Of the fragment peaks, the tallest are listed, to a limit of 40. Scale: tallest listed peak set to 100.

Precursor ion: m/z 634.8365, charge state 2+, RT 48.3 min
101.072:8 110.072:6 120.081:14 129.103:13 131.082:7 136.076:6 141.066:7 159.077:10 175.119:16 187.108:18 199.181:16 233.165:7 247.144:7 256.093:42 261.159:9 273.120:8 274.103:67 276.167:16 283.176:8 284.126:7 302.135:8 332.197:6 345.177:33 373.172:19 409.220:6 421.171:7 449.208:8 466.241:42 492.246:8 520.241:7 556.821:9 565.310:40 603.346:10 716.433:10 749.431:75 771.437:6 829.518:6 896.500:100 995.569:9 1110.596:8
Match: ASDVFLAVGAYR [0.99]
Calculated mass: 1267.6561 Da; Explained intensity: 80%; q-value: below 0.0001; Protein match: 4-hydroxy-3-methylbut-2-en-1-yl diphosphate synthase (flavodoxin) (ispG, Q7N706); Position in protein: 182-193; Order taken from the database: A1-S2, L6-A7, A10-Y11
Ion assignments:
896.500 y8
749.431 y7
274.103 b3
466.241 y4
256.093 b3-H2O
565.310 y5
345.177 a4
373.172 b4
175.119 y1
120.081 imm(F)
159.077 b2
995.569 y9
261.159 FL internal
492.246 a5
302.135 SDV internal
449.208 SDVF internal
1110.596 y10
141.066 b2-H2O
233.165 FL-CO internal
131.082 a2
284.126 SDV-H2O internal
520.241 b5
247.144 VF internal
136.076 imm(Y)
409.220 y3
332.197 FLA internal

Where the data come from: Taxonomy: Photorhabdus laumondii. Enzymatic digestion was performed using trypsin. For these measurements the instrument was Q Exactive.